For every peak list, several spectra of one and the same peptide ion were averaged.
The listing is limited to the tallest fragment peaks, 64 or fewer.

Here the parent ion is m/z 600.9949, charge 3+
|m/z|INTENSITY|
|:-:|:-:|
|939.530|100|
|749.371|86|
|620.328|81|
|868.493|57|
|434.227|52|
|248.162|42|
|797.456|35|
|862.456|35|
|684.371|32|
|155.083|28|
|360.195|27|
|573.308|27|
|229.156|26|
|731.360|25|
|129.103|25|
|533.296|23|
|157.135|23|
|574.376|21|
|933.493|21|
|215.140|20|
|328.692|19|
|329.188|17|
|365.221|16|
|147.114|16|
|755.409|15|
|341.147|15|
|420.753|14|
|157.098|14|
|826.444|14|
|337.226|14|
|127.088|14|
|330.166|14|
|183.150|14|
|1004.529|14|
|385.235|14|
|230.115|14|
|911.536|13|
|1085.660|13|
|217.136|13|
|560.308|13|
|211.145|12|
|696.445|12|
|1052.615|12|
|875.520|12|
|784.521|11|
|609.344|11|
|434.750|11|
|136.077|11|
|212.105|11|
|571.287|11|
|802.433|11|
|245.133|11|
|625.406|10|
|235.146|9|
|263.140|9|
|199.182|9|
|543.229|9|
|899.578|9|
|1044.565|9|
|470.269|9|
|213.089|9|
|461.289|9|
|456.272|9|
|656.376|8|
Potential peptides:
1. GDIREILAALESVGETK, very strong, 99%
Calculated monoisotopic mass: 1799.9629 Da | Bonds covered: 11 of 16 | Order not shown by the fragments: G1-E5, G14-E15
Assignments: 129.10 y1-18, 147.11 y1, 157.10 internal VG, 248.16 y2, 330.17 internal LES, 434.23 y4, 434.75 b8(2+), 470.27 b9(2+), 533.30 y5, 571.29 b5, 620.33 y6, 656.38 a6, 684.37 b6, 731.36 y7-18, 749.37 y7, 797.46 b7, 862.46 y8, 868.49 b8, 911.54 a9, 933.49 y9, 939.53 b9, 1004.53 y10, 1052.62 b10

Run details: The analysed material came from Escherichia coli. Frag. method: HCD.